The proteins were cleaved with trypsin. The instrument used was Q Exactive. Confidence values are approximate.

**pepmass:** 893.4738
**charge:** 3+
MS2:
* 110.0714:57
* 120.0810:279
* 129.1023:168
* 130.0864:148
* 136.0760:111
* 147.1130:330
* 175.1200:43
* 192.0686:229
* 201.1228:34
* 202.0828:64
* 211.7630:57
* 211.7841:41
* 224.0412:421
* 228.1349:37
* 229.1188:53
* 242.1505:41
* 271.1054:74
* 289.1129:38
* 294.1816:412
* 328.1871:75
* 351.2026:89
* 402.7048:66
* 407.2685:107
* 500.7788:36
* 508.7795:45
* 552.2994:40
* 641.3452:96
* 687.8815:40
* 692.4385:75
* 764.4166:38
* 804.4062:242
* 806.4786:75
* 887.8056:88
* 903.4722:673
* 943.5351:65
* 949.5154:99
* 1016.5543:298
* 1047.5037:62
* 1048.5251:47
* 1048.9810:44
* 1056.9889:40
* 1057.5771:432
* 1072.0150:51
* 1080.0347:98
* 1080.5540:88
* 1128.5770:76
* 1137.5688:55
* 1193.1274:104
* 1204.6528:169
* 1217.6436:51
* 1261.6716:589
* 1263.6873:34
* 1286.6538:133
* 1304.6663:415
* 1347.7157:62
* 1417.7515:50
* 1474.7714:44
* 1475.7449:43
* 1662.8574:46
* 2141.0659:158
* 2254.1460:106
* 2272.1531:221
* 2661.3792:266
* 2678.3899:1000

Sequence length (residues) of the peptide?
24 residues.

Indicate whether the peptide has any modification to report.
No, there is none to report.

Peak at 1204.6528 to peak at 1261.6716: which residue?
Gap of 57.0188 observed, consistent with residue mass 57.0215 for glycine (G).

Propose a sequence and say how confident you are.
RQELNYVLSNSLGFGGHNATLIFK [secure, 99%]

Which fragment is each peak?
110.0714 imm H, 120.0810 imm F, 129.1023 y1-H2O, 130.0864 y1-NH3, 136.0760 imm Y, 147.1130 y1, 201.1228 int. LS, 202.0828 int. SN, 228.1349 int. LN, 271.1054 int. SNS-H2O, 289.1129 int. SNS, 294.1816 y2, 402.7048 b6++, 407.2685 y3, 500.7788 y9++, 508.7795 b8++, 552.2994 b9++, 641.3452 b5, 687.8815 y13++, 692.4385 y6, 804.4062 b6, 806.4786 y7, 887.8056 parent-NH3+++, 903.4722 b7, 943.5351 y8, 1016.5543 b8, 1057.5771 y10, 1080.0347 b20++, 1193.1274 b22++, 1204.6528 y11, 1217.6436 b10, 1261.6716 y12, 1286.6538 b11-H2O, 1304.6663 b11, 1417.7515 b12, 1474.7714 b13, 1662.8574 y16, 2141.0659 b20-H2O, 2254.1460 b21-H2O, 2272.1531 b21

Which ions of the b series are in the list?
b5, b6, b7, b8, b9, b10, b11, b12, b13, b20, b21 and b22.

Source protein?
3-oxoacyl-[acyl-carrier-protein] synthase 2 (fabF, O34340), residues 386 to 409.

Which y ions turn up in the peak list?
y1, y2, y3, y6, y7, y8, y9, y10, y11, y12, y13 and y16.

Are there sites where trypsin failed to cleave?
Yes; the enzyme missed 1, after R1.